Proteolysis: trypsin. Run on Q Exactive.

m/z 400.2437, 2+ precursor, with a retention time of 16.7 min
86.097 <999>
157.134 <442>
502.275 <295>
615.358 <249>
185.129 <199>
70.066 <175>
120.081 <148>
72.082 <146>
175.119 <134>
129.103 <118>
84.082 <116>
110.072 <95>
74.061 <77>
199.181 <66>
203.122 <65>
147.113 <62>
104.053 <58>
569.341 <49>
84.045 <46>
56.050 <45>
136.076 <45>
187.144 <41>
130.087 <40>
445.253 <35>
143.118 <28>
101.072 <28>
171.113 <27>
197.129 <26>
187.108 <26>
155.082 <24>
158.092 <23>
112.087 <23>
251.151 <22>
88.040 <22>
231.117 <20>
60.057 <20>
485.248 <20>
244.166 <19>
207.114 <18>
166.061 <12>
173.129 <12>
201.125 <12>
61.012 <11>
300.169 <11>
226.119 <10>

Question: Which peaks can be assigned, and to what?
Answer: y1 175.119, y4 445.253, y5 502.275, y6 615.358, b2 185.129, y1-NH3 158.092, y5-NH3 485.248, a2 157.134, internal-LG-CO 143.118, internal-LG 171.113, V immonium 72.082, L/I immonium 86.097, R-NH3 immonium 112.087

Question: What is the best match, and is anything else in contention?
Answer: ALLGGNVR
Certainty: very high
Lower-ranked matches: n/a

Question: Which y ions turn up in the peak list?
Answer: y1, y4, y5 and y6.

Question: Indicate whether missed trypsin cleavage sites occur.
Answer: No.

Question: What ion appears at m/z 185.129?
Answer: Identity of m/z 185.129: b2 - the first 2 residues (AL), charge 1+.

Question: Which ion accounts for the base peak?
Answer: The annotation at m/z 86.097 is L/I immonium, which stands for the immonium ion of leucine or isoleucine.